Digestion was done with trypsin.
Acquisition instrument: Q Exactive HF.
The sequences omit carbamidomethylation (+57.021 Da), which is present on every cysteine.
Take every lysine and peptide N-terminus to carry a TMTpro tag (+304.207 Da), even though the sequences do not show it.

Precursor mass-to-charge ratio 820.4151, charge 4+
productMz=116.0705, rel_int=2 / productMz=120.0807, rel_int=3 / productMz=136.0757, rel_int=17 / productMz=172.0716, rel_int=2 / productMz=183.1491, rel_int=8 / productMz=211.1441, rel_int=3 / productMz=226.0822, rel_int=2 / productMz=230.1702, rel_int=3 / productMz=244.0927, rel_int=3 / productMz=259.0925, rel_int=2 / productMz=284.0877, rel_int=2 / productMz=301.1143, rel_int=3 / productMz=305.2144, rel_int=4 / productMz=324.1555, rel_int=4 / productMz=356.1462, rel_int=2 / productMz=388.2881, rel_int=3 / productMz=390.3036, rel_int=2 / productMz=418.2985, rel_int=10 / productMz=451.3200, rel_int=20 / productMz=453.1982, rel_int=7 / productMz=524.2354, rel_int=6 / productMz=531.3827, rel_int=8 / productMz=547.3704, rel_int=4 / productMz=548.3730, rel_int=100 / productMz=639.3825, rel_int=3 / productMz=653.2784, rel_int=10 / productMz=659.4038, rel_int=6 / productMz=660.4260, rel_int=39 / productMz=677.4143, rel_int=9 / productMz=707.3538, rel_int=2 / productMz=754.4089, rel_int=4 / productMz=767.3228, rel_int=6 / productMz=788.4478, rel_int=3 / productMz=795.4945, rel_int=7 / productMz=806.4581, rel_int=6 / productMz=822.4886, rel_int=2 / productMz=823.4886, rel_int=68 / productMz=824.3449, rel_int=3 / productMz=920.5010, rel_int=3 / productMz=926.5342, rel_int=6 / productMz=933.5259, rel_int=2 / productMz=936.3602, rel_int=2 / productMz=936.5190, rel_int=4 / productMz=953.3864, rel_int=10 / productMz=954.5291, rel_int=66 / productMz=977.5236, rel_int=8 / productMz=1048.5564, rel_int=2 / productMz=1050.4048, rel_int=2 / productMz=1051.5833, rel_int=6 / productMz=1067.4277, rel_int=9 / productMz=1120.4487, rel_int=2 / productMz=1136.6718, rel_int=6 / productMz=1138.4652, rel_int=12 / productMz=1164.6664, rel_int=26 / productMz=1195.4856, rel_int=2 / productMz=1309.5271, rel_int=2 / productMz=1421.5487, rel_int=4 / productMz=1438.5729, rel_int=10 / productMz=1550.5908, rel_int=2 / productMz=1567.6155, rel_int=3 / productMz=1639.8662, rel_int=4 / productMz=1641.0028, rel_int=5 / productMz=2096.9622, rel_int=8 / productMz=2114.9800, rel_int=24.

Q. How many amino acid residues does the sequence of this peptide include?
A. The peptide has 24 residues.

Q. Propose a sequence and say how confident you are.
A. LLEYMPLPPEEAENGENAGNEEPK [0.99]

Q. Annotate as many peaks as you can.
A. 136.0757 is imm. Y, 172.0716 is int. NG, 183.1491 is int. PL-CO, 211.1441 is int. PL, 226.0822 is int. EN-H2O, 244.0927 is int. EN, 259.0925 is int. EE, 301.1143 is int. ENG, 305.2144 is cleaved tag, 324.1555 is int. PPE, 356.1462 is int. PEE, 390.3036 is a1, 418.2985 is b1, 451.3200 is y1, 453.1982 is int. PPEE, 524.2354 is int. PPEEA, 531.3827 is b2, 548.3730 is y2, 653.2784 is int. PPEEAE, 659.4038 is y3-H2O, 660.4260 is b3, 677.4143 is y3, 788.4478 is y4-H2O, 795.4945 is a4, 806.4581 is y4, 823.4886 is b4, 920.5010 is y5, 926.5342 is a5, 936.5190 is b5-H2O, 954.5291 is b5, 977.5236 is y6, 1048.5564 is y7, 1051.5833 is b6, 1136.6718 is a7, 1164.6664 is b7, 2096.9622 is y17-H2O, 2114.9800 is y17